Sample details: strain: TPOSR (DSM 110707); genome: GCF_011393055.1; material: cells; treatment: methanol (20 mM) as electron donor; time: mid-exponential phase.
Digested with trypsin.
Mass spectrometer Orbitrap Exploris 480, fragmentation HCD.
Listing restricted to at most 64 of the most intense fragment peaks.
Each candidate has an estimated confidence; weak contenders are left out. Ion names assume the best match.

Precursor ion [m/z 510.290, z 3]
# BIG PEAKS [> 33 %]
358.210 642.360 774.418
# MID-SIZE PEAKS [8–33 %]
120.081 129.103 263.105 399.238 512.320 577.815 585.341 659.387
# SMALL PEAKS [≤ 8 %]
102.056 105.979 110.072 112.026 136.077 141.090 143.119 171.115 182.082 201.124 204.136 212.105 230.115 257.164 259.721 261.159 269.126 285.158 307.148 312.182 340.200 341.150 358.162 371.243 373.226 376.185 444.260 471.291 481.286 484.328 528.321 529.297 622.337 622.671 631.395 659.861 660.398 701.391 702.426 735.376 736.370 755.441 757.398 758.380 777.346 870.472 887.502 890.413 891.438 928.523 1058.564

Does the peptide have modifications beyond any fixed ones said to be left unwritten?
No modification to report.

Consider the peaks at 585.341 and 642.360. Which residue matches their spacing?
The residue mass of glycine (G) is 57.021, which matches the gap of 57.019.

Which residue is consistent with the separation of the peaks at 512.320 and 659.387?
The observed gap, 147.067, agrees with the residue mass of phenylalanine (F), 147.068.

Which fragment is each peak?
mz,ion
204.136,y2+ +GK
261.159,y3+ +G
358.210,y4+ +P
471.291,y5+ +I
528.321,y6+ +G
585.341,y7+ +G
642.360,y8+ +G
755.441,y9+ +I
870.472,y10+ +D
399.238,b3+ +REI
512.320,b4+ +I
659.387,b5+ +F
774.418,b6+ +D
887.502,b7+ +I
444.260,b7++
1058.564,b10+ +GGG
129.103,y1-H2O+
340.200,y4-H2O+
269.126,b2-NH3+
757.398,b6-NH3+
577.815,b11-NH3++
371.243,a3+
484.328,a4+
631.395,a5+
143.119,int IG-CO
171.115,int IG
212.105,int PGG
263.105,int FD
285.158,int IGGG
376.185,int IFD
102.056,immonium E
120.081,immonium F

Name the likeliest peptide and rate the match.
  REIIFDIGGGIPGGK (prob. 0.99)